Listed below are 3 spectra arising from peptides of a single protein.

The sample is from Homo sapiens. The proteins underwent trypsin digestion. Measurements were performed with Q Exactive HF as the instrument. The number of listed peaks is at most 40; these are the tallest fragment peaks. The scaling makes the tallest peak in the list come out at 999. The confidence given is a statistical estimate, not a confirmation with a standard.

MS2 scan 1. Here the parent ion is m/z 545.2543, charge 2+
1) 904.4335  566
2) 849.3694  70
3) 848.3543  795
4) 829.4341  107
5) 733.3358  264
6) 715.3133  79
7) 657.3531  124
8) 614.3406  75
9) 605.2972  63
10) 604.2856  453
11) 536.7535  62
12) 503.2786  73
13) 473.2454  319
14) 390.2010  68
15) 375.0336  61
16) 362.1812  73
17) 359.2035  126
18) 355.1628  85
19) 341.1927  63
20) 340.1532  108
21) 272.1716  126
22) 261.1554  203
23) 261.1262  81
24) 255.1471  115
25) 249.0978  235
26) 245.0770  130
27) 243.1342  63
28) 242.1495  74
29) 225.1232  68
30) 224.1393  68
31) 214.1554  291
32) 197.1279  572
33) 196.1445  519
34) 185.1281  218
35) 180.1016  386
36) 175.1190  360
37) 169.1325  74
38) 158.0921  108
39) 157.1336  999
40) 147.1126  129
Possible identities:
#1 QLDEMNSPR	99%
Marked peaks: y1-NH3 158.0921; y1 175.1190; a2 214.1554; b2-H2O 224.1393; b2-NH3 225.1232; b2 242.1495; internal-DE 245.0770; y2-NH3 255.1471; y2 272.1716; b3-NH3 340.1532; y3-H2O 341.1927; y3 359.2035; y4 473.2454; y5 604.2856; y6-H2O 715.3133; y6 733.3358; y7 848.3543

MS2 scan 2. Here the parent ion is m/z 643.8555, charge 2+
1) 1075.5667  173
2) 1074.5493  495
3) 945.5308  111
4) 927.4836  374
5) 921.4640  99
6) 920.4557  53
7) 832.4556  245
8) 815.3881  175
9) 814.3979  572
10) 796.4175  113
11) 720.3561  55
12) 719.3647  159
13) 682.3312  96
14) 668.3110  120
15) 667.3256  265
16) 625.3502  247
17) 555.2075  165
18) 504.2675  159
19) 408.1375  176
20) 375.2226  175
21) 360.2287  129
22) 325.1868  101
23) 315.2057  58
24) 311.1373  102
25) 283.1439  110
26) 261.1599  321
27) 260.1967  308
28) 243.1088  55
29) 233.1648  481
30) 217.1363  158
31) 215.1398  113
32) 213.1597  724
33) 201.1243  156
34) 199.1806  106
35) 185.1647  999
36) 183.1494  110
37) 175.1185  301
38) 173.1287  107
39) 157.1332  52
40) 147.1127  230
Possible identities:
#1 VLFLFYEDLK	99%
Marked peaks: y1 147.1127; a2 185.1647; b2 213.1597; internal-LF-CO 233.1648; y2 260.1967; internal-LF 261.1599; internal-FY-CO 283.1439; internal-FY 311.1373; b3 360.2287; y3 375.2226; internal-YED 408.1375; y4 504.2675; internal-FYED 555.2075; y5 667.3256; y6 814.3979; y7 927.4836; y8 1074.5493

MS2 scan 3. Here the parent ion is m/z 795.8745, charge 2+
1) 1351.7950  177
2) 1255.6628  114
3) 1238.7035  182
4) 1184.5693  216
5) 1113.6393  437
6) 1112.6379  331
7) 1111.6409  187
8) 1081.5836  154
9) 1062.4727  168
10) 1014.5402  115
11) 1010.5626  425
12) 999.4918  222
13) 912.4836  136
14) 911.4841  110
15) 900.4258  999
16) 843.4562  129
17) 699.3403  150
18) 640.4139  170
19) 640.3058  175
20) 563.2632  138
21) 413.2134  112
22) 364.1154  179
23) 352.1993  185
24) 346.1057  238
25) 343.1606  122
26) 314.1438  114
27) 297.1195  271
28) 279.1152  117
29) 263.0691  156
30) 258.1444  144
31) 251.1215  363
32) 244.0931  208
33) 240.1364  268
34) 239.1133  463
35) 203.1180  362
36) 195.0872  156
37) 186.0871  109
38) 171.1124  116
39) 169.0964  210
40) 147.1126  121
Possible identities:
#1 FMQGQVPYGSWYK	99%
Marked peaks: y1 147.1126; a2 251.1215; b2 279.1152; internal-QGQ 314.1438; internal-QGQV 413.2134; y5 640.3058; y7 900.4258; y8 999.4918; y10 1184.5693

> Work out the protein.
Sulfotransferase 1E1 (SULT1E1, P49888).

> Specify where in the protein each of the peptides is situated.
QLDEMNSPR (94-102), FMQGQVPYGSWYK (161-173), VLFLFYEDLK (187-196).

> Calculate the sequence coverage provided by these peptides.
11% of the protein: 32 of 294 residues.